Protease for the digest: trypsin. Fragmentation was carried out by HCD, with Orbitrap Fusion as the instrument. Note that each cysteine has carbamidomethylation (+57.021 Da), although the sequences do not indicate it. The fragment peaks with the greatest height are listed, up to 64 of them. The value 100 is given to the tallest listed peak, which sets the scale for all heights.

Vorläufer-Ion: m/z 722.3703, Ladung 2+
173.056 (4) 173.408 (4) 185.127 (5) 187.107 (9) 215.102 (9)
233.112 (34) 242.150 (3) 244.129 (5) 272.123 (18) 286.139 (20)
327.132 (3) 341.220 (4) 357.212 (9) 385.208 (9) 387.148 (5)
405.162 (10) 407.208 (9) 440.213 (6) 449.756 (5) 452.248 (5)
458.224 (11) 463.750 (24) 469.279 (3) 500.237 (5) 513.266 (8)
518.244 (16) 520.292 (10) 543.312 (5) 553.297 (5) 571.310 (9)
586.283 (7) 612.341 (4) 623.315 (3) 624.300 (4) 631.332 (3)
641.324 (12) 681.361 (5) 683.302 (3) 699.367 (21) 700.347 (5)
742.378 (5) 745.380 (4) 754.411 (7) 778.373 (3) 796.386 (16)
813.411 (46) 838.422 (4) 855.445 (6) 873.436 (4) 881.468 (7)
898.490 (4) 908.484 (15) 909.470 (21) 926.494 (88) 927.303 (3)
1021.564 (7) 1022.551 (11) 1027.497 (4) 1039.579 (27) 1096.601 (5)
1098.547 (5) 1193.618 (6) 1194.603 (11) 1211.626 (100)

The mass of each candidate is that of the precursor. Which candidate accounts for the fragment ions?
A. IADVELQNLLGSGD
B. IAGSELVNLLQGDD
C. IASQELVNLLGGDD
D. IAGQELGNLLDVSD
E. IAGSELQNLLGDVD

(E)

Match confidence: almost certain, 99%
Identified fragments:
int. GD	173.056
b2	185.127
y2-H2O	215.102
y2	233.112
b3	242.150
int. GDV	272.123
int. LGD	286.139
int. NLL	341.220
int. LGDV	385.208
y4-H2O	387.148
y4	405.162
b5-H2O	440.213
b5	458.224
int. LQNL	469.279
y5-H2O	500.237
y5	518.244
a6	543.312
b6-H2O	553.297
b6	571.310
y6	631.332
b7-H2O	681.361
b7	699.367
y7	745.380
b8-NH3	796.386
b8	813.411
y8	873.436
b9-H2O	908.484
b9-NH3	909.470
b9	926.494
b10-H2O	1021.564
b10-NH3	1022.551
b10	1039.579
b11	1096.601
b12-H2O	1193.618
b12-NH3	1194.603
b12	1211.626